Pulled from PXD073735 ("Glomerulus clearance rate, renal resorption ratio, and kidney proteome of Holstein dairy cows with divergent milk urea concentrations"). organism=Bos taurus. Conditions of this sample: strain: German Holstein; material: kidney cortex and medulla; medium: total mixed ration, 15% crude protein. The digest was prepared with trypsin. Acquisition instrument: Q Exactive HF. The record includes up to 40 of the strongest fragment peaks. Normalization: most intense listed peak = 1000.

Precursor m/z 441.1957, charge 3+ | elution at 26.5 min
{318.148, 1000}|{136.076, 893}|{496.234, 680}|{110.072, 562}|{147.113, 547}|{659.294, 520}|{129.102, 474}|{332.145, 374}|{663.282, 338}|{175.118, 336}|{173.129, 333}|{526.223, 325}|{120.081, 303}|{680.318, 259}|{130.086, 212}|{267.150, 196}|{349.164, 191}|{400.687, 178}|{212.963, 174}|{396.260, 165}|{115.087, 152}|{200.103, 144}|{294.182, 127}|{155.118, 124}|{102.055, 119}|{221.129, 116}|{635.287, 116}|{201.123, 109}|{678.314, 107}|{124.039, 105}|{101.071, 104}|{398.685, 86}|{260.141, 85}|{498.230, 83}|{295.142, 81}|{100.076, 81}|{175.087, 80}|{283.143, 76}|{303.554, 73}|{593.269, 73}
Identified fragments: imm(Q) (101.071), imm(E) (102.055), imm(H) (110.072), imm(F) (120.081), imm(Y) (136.076), y2^2 (175.087), y1 (175.118), b5^2 (332.145), y2 (349.164), y3 (496.234), a4 (498.230), b4 (526.223), a5 (635.287), y4 (659.294), b5 (663.282)
Hits: {"[-17.0265]-QREEHYFC[+71.0371]R": 0.99}
Modifications: cyclisation to pyroglutamate on the N-terminus and propionamide on C8
Elemental formula: C57H80N18O17S
Precursor mass error: -1.3 ppm
Matched intensity: 50%
Bond coverage: 5 of 8
Protein match: ADP-ribose glycohydrolase MACROD1 (MACROD1, Q2KHU5)
Position in protein: 109-117
Species: Bos taurus
Observed mass: 1320.565 Da